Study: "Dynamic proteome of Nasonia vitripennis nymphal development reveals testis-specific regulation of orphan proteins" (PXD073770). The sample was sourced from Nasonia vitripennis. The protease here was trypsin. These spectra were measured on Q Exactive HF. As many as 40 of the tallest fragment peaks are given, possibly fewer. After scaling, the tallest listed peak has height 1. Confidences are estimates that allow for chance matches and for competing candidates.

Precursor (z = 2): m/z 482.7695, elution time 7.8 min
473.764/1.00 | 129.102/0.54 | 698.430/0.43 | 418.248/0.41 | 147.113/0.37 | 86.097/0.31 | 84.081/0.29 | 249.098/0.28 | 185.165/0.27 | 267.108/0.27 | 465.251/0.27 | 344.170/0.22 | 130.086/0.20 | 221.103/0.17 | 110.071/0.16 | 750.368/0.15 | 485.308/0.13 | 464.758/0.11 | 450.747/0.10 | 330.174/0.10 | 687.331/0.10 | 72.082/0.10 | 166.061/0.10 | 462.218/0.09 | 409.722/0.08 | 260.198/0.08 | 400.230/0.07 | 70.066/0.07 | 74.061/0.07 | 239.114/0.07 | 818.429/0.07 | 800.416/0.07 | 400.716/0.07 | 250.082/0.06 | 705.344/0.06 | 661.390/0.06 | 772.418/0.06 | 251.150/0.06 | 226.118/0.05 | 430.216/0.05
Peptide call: EHGRPQLK
Est. probability: 0.99
Mods: none
Elemental formula: C41H69N15O12
Theoretical neutral mass: 963.5250 Da
Precursor error: -0.6 ppm
Intensity explained: 75%
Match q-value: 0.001
Source protein: Dolichyl-diphosphooligosaccharide--protein glycosyltransferase subunit 1 (100116460, A0A7M7J4Z7)
Species: Nasonia vitripennis
Measured neutral mass: 963.524 Da
Stretches of unproven order: G3-R4, P5-Q6
Annotation: 70.066 is imm(P), 84.081 is imm(K-NH3), 86.097 is imm(L/I), 110.071 is imm(H), 129.102 is y1-H2O, 130.086 is y1-NH3, 147.113 is y1, 226.118 is internal PQ, 239.114 is a2, 249.098 is b2-H2O, 260.198 is y2, 267.108 is b2, 344.170 is b6-H2O 2+, 400.716 is b7-H2O 2+, 409.722 is b7 2+, 418.248 is y7 2+, 462.218 is b4-H2O, 473.764 is parent-H2O 2+, 485.308 is y4, 687.331 is b6-H2O, 698.430 is y6, 705.344 is b6, 800.416 is b7-H2O, 818.429 is b7